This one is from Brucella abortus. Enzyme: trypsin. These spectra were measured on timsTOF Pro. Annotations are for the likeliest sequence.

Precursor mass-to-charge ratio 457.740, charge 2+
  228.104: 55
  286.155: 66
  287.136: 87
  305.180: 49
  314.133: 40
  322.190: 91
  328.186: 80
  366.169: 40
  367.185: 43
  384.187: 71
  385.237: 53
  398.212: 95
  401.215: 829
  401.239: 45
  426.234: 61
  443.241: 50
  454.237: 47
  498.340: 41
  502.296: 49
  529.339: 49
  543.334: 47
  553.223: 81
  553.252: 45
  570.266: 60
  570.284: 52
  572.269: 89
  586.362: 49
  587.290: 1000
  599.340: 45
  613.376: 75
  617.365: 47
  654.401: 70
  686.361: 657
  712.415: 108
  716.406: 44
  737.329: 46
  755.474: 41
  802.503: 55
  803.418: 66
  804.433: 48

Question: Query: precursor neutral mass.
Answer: 913.465 Da [(m/z − 1.00728) × 2].

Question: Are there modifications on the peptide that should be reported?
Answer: Modifications to report: none.

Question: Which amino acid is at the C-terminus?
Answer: Arginine (R).

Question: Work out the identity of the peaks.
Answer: y2-H2O = 286.155, y2-NH3 = 287.136, b3 = 328.186, y3-NH3 = 384.187, y3 = 401.215, y4-NH3 = 570.266, y4 = 587.290, y5 = 686.361

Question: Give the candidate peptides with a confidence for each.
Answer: DLVWPER
Match confidence: fairly high, 95%